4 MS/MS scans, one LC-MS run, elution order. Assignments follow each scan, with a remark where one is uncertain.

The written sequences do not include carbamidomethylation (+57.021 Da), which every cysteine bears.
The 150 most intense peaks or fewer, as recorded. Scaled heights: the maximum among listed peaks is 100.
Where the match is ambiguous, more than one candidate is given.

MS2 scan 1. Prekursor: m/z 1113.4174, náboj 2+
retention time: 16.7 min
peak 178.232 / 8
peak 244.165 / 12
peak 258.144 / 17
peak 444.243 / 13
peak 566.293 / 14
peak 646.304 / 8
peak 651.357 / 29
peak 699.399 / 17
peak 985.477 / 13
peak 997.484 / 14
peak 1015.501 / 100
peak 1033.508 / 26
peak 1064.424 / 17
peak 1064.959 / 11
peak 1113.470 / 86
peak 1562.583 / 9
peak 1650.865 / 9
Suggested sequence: KSLDSDES[Phospho]EDEDDDYQQK
P(correct): 55%
Could also be: none
Peak labels:
566.293	y4
444.243	b4
646.304	b6
258.144	y2-NH3
1562.583	b14-H3PO4
1064.424	prec-H3PO4²⁺

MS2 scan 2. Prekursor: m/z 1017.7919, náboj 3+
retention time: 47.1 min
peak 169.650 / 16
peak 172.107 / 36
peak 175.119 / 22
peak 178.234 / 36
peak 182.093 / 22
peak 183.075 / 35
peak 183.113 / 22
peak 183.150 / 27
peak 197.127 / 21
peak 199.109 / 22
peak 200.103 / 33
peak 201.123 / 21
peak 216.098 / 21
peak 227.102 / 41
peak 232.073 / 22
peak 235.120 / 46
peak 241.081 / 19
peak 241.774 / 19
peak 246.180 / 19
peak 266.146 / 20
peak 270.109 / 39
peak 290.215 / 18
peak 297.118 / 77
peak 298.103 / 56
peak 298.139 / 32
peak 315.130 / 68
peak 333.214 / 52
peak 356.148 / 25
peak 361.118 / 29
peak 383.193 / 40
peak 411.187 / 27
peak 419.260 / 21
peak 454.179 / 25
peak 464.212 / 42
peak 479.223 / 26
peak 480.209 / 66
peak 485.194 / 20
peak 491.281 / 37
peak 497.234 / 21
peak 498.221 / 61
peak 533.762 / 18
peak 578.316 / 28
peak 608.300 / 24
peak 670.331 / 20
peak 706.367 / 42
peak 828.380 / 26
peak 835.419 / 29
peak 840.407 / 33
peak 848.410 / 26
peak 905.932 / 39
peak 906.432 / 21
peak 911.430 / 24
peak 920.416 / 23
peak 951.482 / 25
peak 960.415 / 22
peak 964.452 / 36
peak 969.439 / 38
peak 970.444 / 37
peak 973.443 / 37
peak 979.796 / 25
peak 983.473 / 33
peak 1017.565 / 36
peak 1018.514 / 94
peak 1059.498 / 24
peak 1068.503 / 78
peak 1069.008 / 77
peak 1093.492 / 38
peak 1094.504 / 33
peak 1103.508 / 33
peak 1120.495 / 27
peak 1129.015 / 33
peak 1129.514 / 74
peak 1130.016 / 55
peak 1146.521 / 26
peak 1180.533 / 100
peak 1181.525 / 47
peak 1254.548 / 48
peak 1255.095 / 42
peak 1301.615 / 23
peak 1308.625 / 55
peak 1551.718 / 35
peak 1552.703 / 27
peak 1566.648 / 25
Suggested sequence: QADLSFSS[Phospho]PVEMKNEKSEEEQSSASVK
P(correct): 80%
Could also be: QADLSFS[Phospho]SPVEMKNEKSEEEQSSASVK (20%)
Organism: Mus musculus
Peak labels for the first candidate:
246.180	y2
333.214	y3
491.281	y5
578.316	y6
706.367	y7
835.419	y8
964.452	y9
1093.492	y10
1180.533	y11
1308.625	y12
1551.718	y14
840.407	y15²⁺
905.932	y16²⁺
1068.503	y19²⁺
200.103	b2
315.130	b3
1059.498	y19-H2O²⁺
1146.521	y21-H3PO4²⁺
182.093	b2-H2O
183.075	b2-NH3
297.118	b3-H2O
298.103	b3-NH3
411.187	b4-NH3
497.234	b5-H2O
498.221	b5-NH3
172.107	a2
183.113	LS-H2O internal
197.127	PV internal
201.123	LS internal
216.098	QS internal
906.432	y16²⁺+i
1069.008	y19²⁺+i
1094.504	y10+i

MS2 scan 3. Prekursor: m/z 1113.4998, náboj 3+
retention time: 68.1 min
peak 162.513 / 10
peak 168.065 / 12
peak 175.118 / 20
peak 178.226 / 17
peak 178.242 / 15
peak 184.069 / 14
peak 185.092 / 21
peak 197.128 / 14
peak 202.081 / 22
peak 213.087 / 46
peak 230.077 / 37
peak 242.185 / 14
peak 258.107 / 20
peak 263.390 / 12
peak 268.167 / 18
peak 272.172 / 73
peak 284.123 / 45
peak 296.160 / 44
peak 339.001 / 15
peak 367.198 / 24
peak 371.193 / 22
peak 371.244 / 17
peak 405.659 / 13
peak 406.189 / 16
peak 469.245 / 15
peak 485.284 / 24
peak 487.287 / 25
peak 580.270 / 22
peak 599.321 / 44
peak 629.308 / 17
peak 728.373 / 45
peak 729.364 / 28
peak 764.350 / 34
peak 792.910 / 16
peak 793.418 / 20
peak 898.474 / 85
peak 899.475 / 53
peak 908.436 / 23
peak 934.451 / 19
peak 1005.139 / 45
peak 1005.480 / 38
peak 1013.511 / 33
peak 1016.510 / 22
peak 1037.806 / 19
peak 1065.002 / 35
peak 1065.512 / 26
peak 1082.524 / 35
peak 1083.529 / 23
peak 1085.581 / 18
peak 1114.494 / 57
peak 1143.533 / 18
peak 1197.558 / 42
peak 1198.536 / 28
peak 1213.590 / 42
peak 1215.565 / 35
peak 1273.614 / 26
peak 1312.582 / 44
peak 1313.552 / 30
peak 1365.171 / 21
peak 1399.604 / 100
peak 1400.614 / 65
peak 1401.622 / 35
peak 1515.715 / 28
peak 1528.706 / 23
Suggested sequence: NDPDAGKEFEQIEQLKS[Phospho]DDSNGIENNVPR
P(correct): 60%
Could also be: NDPDAGKEFEQIEQLKSDDS[Phospho]NGIENNVPR (30%)
Organism: Mus musculus
Peak labels for the first candidate:
175.118	y1
272.172	y2
371.244	y3
485.284	y4
599.321	y5
728.373	y6
898.474	y8
230.077	b2
1082.524	y10-NH3
1197.558	y11-NH3
1312.582	y12-NH3
405.659	b8-NH3²⁺
202.081	a2
284.123	PDA internal
371.193	EQI internal
899.475	y8+i
1083.529	y10-NH3+i

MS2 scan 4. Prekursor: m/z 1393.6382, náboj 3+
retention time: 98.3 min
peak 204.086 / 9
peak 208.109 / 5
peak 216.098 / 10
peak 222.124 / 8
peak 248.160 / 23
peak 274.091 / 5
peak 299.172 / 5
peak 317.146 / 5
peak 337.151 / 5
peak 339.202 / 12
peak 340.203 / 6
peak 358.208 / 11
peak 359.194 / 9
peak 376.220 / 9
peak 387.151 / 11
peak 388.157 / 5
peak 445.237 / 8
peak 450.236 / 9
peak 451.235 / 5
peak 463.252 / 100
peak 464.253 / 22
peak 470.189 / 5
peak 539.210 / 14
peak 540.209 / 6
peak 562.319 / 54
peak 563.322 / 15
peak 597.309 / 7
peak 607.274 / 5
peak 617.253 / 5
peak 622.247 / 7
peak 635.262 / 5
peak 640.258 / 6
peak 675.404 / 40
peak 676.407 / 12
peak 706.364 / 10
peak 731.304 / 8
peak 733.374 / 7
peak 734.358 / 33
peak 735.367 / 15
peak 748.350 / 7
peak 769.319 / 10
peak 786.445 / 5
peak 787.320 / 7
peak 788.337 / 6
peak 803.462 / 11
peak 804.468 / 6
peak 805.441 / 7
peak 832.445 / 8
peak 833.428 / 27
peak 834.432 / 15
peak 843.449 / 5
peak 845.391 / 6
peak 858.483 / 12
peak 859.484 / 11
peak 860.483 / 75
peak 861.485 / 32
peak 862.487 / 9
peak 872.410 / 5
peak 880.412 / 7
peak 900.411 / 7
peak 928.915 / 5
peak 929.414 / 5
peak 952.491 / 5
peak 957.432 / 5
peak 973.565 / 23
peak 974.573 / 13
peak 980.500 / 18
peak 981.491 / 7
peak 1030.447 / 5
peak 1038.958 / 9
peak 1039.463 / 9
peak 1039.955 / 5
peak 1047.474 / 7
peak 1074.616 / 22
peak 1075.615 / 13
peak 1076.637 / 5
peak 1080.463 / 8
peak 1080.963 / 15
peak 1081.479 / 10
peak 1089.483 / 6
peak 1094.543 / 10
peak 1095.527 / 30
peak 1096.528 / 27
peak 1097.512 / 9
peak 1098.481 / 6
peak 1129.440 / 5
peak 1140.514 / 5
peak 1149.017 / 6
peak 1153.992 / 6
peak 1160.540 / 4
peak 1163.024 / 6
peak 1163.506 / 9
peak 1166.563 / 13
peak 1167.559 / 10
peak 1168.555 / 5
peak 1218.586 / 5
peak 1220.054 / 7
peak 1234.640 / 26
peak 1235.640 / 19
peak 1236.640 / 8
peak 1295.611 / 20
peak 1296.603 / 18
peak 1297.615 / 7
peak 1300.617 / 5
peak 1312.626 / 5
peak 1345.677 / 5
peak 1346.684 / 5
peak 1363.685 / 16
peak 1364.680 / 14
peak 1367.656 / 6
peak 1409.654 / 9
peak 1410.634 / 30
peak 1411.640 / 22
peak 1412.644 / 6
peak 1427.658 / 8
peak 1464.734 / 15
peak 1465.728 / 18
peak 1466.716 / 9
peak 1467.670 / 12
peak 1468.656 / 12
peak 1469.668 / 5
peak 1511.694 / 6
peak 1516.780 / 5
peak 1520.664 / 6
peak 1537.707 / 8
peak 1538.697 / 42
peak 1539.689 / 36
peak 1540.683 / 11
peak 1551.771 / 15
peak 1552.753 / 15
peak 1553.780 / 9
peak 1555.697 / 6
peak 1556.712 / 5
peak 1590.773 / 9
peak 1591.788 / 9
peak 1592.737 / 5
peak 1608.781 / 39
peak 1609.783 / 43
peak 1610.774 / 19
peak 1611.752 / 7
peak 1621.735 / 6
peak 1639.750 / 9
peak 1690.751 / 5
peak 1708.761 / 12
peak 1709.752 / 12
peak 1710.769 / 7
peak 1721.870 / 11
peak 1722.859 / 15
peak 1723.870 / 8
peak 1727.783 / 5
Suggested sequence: QPLQFHVFDAEDGATS[Phospho]PSSDTFLGSTECTLGQIVSQTK
P(correct): 55%
Could also be: QPLQFHVFDAEDGATSPS[Phospho]SDTFLGSTECTLGQIVSQTK (15%); QPLQFHVFDAEDGATSPSS[Phospho]DTFLGSTECTLGQIVSQTK (15%); QPLQFHVFDAEDGATSPSSDT[Phospho]FLGSTECTLGQIVSQTK (5%)
Organism: Mus musculus
Peak labels for the first candidate:
248.160	y2
376.220	y3
463.252	y4
562.319	y5
675.404	y6
803.462	y7
860.483	y8
973.565	y9
1074.616	y10
1234.640	y11
1363.685	y12
1464.734	y13
1551.771	y14
1608.781	y15
1721.870	y16
339.202	b3
1312.626	b11
1427.658	b12
1555.697	b14
358.208	y3-H2O
359.194	y3-NH3
445.237	y4-H2O
843.449	y8-NH3
1345.677	y12-H2O
1590.773	y15-H2O
208.109	b2-H2O
450.236	b4-NH3
597.309	b5-NH3
733.374	b6-H2O
734.358	b6-NH3
832.445	b7-H2O
833.428	b7-NH3
980.500	b8-NH3
1094.543	b9-H2O
1095.527	b9-NH3
1166.563	b10-NH3
1295.611	b11-NH3
1409.654	b12-H2O
1410.634	b12-NH3
1537.707	b14-H2O
1538.697	b14-NH3
1639.750	b15-NH3
216.098	SQ internal
299.172	LGQ internal
317.146	SQT internal
387.151	PSSD internal
635.262	PSSDTF internal
340.203	b3+i
388.157	PSSD internal+i
451.235	b4-NH3+i
464.253	y4+i
563.322	y5+i
676.407	y6+i
735.367	b6-NH3+i
804.468	y7+i
834.432	b7-NH3+i
861.485	y8+i
862.487	y8+2i
974.573	y9+i
1075.615	y10+i
1096.528	b9-NH3+i
1167.559	b10-NH3+i
1168.555	b10-NH3+2i
1235.640	y11+i
1236.640	y11+2i
1296.603	b11-NH3+i
1297.615	b11-NH3+2i
1346.684	y12-H2O+i
1364.680	y12+i
1411.640	b12-NH3+i
1412.644	b12-NH3+2i
1465.728	y13+i
1539.689	b14-NH3+i
1540.683	b14-NH3+2i
1556.712	b14+i
1591.788	y15-H2O+i
1609.783	y15+i
1610.774	y15+2i
1722.859	y16+i
1723.870	y16+2i

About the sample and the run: This sample is of Mus musculus origin. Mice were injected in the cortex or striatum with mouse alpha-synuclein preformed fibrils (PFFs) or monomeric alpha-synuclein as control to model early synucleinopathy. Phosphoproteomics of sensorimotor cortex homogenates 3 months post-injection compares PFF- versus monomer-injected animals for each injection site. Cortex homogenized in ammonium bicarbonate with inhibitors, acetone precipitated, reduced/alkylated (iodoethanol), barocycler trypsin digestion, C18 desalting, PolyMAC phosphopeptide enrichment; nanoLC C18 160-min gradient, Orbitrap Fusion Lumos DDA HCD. The protease used was trypsin. Tandem mass spectra were obtained on Orbitrap Fusion Lumos by means of HCD fragmentation.